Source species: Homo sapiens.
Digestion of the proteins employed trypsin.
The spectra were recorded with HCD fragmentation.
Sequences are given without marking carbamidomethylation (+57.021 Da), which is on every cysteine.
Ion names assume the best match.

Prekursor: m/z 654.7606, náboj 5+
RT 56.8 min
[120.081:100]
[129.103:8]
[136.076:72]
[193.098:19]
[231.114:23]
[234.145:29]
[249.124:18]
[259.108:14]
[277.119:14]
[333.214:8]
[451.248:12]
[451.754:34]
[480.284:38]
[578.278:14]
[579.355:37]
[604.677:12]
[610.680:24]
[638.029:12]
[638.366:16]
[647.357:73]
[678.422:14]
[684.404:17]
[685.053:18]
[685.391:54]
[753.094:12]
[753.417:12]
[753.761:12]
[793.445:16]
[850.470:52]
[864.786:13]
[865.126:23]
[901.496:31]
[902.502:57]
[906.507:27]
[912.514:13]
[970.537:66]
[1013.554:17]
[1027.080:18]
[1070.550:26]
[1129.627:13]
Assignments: 234.145 = y2, 333.214 = y3, 480.284 = y4, 579.355 = y5, 678.422 = y6, 793.445 = y7, 850.470 = y8, 1070.550 = y10, 684.404 = b6, 912.514 = b8, 906.507 = b15^2, 604.677 = b15^3, 970.537 = b16^2, 647.357 = b16^3, 1027.080 = b17^2, 685.053 = b17^3, 753.094 = b19^3, 864.786 = b22^3, 129.103 = y1-H2O, 120.081 = imm. F, 136.076 = imm. Y, 865.126 = b22^3 13C
Likeliest peptide: IRVSVEVEKPREELFQLFGYGDVVFVSK
ID confidence: 99%
Runners-up: none close
Modifications: none
Mass error: +5.2 ppm
Share of listed intensity explained: 63%
Protein's organism: Homo sapiens
Measured neutral mass: 3268.767 Da
Order not shown by the fragments: I1-E6, V7-E8, K9-F15, S27-K28